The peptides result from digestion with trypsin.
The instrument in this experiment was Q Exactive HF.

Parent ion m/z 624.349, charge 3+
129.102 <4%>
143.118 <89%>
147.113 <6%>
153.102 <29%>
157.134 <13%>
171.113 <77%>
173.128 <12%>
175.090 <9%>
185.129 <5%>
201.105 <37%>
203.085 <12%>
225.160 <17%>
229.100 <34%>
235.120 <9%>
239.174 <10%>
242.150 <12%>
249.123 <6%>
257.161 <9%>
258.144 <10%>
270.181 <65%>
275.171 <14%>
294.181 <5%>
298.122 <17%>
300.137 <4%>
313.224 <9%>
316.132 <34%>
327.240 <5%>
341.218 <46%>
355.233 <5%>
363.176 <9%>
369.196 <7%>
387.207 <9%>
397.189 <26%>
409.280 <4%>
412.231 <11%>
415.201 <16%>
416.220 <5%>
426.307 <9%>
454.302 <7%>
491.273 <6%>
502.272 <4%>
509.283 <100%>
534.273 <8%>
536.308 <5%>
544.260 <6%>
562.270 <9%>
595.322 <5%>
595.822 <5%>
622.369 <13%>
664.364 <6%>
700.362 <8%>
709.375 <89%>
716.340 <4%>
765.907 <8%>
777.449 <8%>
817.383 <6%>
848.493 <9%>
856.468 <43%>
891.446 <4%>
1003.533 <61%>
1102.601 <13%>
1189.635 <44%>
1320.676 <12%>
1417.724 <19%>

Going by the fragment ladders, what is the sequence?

The precursor ion at m/z 624.349 carries charge 3+, so its neutral mass is 1870.025 Da.

In the y series, reading runs from the C-terminus and begins at water plus a proton (19.018):
y1 147.113: +128.095 = K
y2 275.171: +128.058 = Q
y3 412.231: +137.060 = H
y4 509.283: +97.052 = P
y5 622.369: +113.086 = L/I
y7 856.468: +234.099 = a gap that fits A + Y, or F + S, or H + P (order open)
y8 1003.533: +147.065 = F
y9 1102.601: +99.068 = V
y10 1189.635: +87.034 = S
y11 1320.676: +131.041 = M
y12 1417.724: +97.048 = P
Last y -> MH+ (whole peptide): 453.31 = a gap, not read here

Start at 1.007 (a proton) and follow the b series from the N-terminus:
b2 171.113: +170.106 = a gap that fits A + V, or G + L/I (order open)
b3 270.181: +99.068 = V
b4 341.218: +71.037 = A
b5 454.302: +113.084 = L/I

Putting the steps together: {170.106}VALPMSVF{234.099}LPHQK. This is not a full sequence. Each L may be isoleucine.

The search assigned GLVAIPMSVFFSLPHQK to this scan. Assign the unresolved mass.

Gap 170.106 -> GL (170.106)
Gap 234.099 -> FS (234.100)
Whole peptide: calculated 1870.018 Da, measured 1870.025.

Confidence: secure
Peak identities:
129.102	y1-H2O
143.118	a2
147.113	y1
153.102	b2-H2O
157.134	AI-CO internal
171.113	b2
185.129	AI internal
201.105	PM-CO internal
229.100	PM internal
235.120	PH internal
257.161	y2-H2O
258.144	y2-NH3
270.181	b3
275.171	y2
298.122	PMS-H2O internal
313.224	a4
316.132	PMS internal
341.218	b4
363.176	PHQ internal
412.231	y3
415.201	PMSV internal
426.307	a5
454.302	b5
491.273	y4-H2O
502.272	y8^2
509.283	y4
562.270	PMSVF internal
595.322	y10^2
595.822	y10^2 M+1
622.369	y5
700.362	y12-H2O^2
709.375	y12^2
765.907	y13^2
856.468	y7
1003.533	y8
1102.601	y9
1189.635	y10
1320.676	y11
1417.724	y12